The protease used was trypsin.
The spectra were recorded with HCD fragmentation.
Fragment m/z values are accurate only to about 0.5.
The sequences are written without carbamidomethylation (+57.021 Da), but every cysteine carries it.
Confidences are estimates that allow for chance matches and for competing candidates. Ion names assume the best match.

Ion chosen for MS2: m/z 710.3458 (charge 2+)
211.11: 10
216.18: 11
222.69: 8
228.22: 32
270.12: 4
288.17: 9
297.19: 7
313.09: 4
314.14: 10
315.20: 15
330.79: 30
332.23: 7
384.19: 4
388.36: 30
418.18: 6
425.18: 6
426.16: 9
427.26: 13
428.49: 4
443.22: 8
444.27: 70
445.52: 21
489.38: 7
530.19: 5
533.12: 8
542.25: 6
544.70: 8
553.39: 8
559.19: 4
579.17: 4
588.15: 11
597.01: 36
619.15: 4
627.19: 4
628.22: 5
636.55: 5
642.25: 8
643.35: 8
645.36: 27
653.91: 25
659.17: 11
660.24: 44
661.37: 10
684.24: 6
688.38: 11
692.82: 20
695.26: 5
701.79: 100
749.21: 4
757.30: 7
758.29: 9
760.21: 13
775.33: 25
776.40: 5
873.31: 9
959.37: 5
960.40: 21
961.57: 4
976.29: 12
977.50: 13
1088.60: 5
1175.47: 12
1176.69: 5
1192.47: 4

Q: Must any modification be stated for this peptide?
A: None.

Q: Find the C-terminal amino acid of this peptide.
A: Residue: arginine (R).

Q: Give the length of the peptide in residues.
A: It has 12 residues.

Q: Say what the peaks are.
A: {"y3 +IRR": 444.27, "y4 +D": 559.19, "y5 +T": 660.24, "y6 +D": 775.33, "y6++": 388.36, "y8 +SD": 977.50, "y8++": 489.38, "y9++ +Q": 553.39, "y10 +S": 1192.47, "y10++": 597.01, "y11++ +N": 653.91, "b2 +LN": 228.22, "b3 +S": 315.20, "b4 +Q": 443.22, "b5 +S": 530.19, "b6 +D": 645.36, "b7 +D": 760.21, "b9 +TD": 976.29, "y2-H2O": 313.09, "y2-NH3": 314.14, "y3-NH3": 427.26, "y4-NH3": 542.25, "y5-H2O": 642.25, "y5-NH3": 643.35, "y6-H2O": 757.30, "y6-NH3": 758.29, "y7-NH3": 873.31, "y8-NH3": 960.40, "y10-NH3": 1175.47, "b2-NH3": 211.11, "b3-H2O": 297.19, "b4-H2O": 425.18, "b6-H2O": 627.19, "b6-NH3": 628.22, "b4-NH3 or y3-H2O": 426.16, "y5 M+1": 661.37, "y6 M+1": 776.40, "y8-NH3 M+1": 961.57}

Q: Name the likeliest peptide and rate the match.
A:
1. LNSQSDDTDIRR [high]

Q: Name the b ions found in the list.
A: b2, b3, b4, b5, b6, b7 and b9.

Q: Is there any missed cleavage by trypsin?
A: 1 missed: after R11.

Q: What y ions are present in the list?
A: y3, y4, y5, y6, y8, y9, y10 and y11.

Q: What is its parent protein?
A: ATP synthase epsilon chain (atpC, P37812), residues 104 to 115.